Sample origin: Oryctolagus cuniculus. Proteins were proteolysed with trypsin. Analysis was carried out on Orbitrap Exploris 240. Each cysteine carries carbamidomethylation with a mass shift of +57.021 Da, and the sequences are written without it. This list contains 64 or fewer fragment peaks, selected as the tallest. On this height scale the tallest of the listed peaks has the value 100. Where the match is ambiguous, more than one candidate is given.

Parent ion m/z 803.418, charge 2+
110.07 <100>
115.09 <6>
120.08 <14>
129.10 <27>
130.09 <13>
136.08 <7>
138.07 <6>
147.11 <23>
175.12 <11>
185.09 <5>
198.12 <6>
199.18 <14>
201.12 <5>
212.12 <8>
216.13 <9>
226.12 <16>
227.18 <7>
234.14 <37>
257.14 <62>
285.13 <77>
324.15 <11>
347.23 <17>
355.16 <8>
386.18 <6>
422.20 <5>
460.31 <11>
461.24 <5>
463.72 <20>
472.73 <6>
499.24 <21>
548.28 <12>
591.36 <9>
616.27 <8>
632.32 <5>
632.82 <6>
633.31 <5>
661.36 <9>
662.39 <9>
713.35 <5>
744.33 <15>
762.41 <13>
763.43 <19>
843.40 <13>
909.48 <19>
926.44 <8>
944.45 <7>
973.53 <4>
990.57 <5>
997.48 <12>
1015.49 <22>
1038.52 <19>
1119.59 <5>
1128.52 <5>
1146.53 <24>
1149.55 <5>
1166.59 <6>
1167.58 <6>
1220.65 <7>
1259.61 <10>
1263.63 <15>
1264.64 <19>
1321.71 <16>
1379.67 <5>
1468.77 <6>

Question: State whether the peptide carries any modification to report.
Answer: Nope.

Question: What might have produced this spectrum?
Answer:
1. HFTTEQVTAMLLSK, 99%

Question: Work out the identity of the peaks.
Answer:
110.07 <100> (imm. H)
115.09 <6> (?)
120.08 <14> (imm. F)
129.10 <27> (y1-H2O)
130.09 <13> (y1-NH3)
136.08 <7> (?)
138.07 <6> (?)
147.11 <23> (y1)
175.12 <11> (?)
185.09 <5> (?)
198.12 <6> (?)
199.18 <14> (int(LL-CO))
201.12 <5> (int(VT))
212.12 <8> (?)
216.13 <9> (y2-H2O)
226.12 <16> (?)
227.18 <7> (int(LL))
234.14 <37> (y2)
257.14 <62> (a2)
285.13 <77> (b2)
324.15 <11> (?)
347.23 <17> (y3)
355.16 <8> (?)
386.18 <6> (b3)
422.20 <5> (b7^2)
460.31 <11> (y4)
461.24 <5> (?)
463.72 <20> (b8-H2O^2)
472.73 <6> (b8^2)
499.24 <21> (b9-H2O^2)
548.28 <12> (?)
591.36 <9> (y5)
616.27 <8> (b5)
632.32 <5> (?)
632.82 <6> (?)
633.31 <5> (?)
661.36 <9> (?)
662.39 <9> (y6)
713.35 <5> (?)
744.33 <15> (b6)
762.41 <13> (?)
763.43 <19> (y7)
843.40 <13> (b7)
909.48 <19> (?)
926.44 <8> (b8-H2O)
944.45 <7> (b8)
973.53 <4> (y9-NH3)
990.57 <5> (y9)
997.48 <12> (b9-H2O)
1015.49 <22> (b9)
1038.52 <19> (?)
1119.59 <5> (?)
1128.52 <5> (b10-H2O)
1146.53 <24> (b10)
1149.55 <5> (?)
1166.59 <6> (?)
1167.58 <6> (?)
1220.65 <7> (y11)
1259.61 <10> (b11)
1263.63 <15> (?)
1264.64 <19> (?)
1321.71 <16> (y12)
1379.67 <5> (?)
1468.77 <6> (y13)

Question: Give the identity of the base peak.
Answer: The peak at m/z 110.07 is imm. H: the immonium ion of histidine.

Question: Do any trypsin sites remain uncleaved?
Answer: No.

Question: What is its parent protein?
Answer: Heat shock 70 kDa protein 4 (HSPA4, G1SV05), residues 108 to 121.